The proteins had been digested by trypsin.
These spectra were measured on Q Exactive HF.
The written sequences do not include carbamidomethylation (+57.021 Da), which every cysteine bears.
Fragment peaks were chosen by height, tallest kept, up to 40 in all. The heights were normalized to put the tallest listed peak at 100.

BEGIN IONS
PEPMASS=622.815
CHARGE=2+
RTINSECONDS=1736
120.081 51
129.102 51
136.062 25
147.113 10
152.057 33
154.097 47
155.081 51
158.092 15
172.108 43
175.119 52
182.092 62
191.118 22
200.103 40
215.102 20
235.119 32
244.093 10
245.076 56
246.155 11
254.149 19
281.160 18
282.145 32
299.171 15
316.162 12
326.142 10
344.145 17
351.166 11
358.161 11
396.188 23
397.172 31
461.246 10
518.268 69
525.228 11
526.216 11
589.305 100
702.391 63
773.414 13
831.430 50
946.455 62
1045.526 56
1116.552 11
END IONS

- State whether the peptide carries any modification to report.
  No, none.

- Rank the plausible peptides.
  - QAVDELAGQSAR - 99%

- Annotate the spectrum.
  158.09	y1-NH3
172.11	a2
175.12	y1
182.09	b2-H2O
200.10	b2
215.10	internal-VD
245.08	internal-DE
246.16	y2
281.16	b3-H2O
282.15	b3-NH3
299.17	b3
316.16	y3-NH3
344.15	internal-VDE
358.16	internal-DEL
396.19	b4-H2O
397.17	b4-NH3
461.25	y4
518.27	y5
525.23	b5-H2O
526.22	b5-NH3
589.31	y6
702.39	y7
831.43	y8
946.46	y9
1045.53	y10

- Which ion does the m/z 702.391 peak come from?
  m/z 702.391: y7, the last 7 residues (LAGQSAR), charge 1+.

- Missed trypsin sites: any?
  Zero missed sites.

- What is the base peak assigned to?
  m/z 589.305 is assigned as y6, that is, the last 6 residues (AGQSAR), charge 1+.